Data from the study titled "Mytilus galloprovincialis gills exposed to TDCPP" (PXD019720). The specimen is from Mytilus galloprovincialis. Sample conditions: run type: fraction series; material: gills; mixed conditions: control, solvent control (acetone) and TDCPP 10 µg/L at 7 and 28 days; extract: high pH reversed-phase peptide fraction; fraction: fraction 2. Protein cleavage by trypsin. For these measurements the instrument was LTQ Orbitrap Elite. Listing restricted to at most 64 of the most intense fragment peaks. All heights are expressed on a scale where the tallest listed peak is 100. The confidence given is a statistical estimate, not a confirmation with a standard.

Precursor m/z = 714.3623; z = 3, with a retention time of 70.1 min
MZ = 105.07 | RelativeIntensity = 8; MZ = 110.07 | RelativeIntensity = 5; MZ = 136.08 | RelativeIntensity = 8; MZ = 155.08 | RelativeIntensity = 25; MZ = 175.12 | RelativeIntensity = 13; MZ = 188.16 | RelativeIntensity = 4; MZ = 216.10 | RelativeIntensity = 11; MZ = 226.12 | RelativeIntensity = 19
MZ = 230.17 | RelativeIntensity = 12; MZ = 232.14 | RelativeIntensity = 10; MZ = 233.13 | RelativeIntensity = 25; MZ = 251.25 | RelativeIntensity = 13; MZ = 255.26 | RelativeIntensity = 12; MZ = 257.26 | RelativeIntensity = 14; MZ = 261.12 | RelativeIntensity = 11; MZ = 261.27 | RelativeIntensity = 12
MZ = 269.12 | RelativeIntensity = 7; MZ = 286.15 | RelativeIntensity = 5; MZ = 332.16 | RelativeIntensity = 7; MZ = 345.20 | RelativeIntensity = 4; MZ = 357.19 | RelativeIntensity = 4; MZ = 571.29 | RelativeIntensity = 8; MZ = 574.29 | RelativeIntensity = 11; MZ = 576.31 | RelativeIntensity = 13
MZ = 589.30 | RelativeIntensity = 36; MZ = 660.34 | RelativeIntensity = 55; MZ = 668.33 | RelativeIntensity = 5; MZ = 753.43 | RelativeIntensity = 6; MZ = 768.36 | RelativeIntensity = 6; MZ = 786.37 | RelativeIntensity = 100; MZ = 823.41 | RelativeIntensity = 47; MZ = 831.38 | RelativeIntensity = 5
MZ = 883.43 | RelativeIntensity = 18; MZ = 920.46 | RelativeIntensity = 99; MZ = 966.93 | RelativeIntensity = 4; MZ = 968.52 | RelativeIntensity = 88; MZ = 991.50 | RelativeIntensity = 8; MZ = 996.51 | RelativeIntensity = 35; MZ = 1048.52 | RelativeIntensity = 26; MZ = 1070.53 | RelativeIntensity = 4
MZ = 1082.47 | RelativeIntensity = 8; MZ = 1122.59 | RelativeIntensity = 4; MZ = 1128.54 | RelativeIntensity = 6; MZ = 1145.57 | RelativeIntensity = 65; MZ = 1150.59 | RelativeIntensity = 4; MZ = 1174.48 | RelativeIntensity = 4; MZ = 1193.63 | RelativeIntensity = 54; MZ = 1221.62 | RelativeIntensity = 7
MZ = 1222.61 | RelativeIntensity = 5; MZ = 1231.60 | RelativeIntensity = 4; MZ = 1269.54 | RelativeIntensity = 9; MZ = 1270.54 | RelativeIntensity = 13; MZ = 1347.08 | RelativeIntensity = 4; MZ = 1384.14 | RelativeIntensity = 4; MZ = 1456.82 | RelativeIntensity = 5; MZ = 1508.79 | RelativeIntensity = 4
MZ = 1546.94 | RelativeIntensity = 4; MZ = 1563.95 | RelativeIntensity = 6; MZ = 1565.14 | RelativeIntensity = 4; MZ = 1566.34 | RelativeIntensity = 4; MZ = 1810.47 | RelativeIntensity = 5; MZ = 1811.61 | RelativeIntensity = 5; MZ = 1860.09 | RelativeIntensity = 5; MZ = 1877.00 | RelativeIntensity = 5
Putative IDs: {"SQTTRPDPIPGAPYAGASAQR": "99%"}
Calculated monoisotopic mass: 2140.0661 Da; Precursor mass error: -0.5 ppm; Share of listed intensity explained: 77%; Bonds covered: 12 of 20; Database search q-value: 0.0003; Neutral mass: 2140.065 Da; Residues the ladder does not order: S1-Q2, T3-R5, P6-D7, G16-Q20
Assigned peaks: 175.12: y1 | 589.30: y6 | 660.34: y7 | 823.41: y8 | 920.46: y9 | 991.50: y10 | 1048.52: y11 | 1145.57: y12 | 216.10: b2 | 574.29: b5 | 786.37: b7 | 883.43: b8 | 996.51: b9 | 1150.59: b11 | 1221.62: b12 | 286.15: y2-NH3 | 357.19: y3-NH3 | 1128.54: y12-NH3 | 768.36: b7-H2O | 968.52: a9 | 1122.59: a11 | 1193.63: a12 | 155.08: internal PG | 226.12: internal PGA | 233.13: internal PY-CO | 261.12: internal PY | 332.16: internal APY | 136.08: imm Y